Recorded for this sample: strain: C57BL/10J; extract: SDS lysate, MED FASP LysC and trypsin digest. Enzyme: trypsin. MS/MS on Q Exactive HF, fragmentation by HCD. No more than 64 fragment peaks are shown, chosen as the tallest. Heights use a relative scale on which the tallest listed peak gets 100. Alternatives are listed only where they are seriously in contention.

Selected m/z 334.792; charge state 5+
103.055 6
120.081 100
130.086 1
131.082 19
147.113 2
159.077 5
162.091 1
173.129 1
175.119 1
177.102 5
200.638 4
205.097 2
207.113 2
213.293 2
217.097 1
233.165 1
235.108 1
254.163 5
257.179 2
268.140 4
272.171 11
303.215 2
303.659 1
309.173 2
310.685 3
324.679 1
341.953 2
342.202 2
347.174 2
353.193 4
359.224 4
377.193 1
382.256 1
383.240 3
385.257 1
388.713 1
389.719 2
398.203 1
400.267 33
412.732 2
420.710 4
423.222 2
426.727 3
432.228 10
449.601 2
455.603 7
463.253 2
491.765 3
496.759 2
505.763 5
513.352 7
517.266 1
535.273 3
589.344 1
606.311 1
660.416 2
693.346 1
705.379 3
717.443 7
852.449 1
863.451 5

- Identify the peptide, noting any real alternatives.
  FSAPRHGSLGFLPRK
Confidence: confident, 99%

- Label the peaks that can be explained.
  imm(F) = 120.08, y3 = 400.27, int. SA-28 = 131.08, y6 = 717.44, y4 = 513.35, y12(3+) = 455.60, int. GF-28 = 177.10, int. SA = 159.08, int. PR = 254.16, b10(2+) = 505.76, b8(2+) = 420.71, y6(2+) = 359.22, y3(2+) = 200.64, int. PRHGS = 535.27, y3-17 = 383.24, y5 = 660.42, int. GF = 205.10, a2 = 207.11, y1 = 147.11, y4(2+) = 257.18, y2 = 303.22, b10-18(2+) = 496.76, b7(2+) = 377.19, y3-18 = 382.26, b2 = 235.11, b2-18 = 217.10, y1-17 = 130.09

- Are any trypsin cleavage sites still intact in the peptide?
  2, located after R5 and R14.

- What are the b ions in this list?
  b2, b7, b8 and b10.

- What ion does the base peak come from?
  The peak at m/z 120.081 is assigned to imm(F), which represents the immonium ion of phenylalanine.

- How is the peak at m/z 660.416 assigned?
  At m/z 660.416: y5, corresponding to the last 5 residues (FLPRK), charge 1+.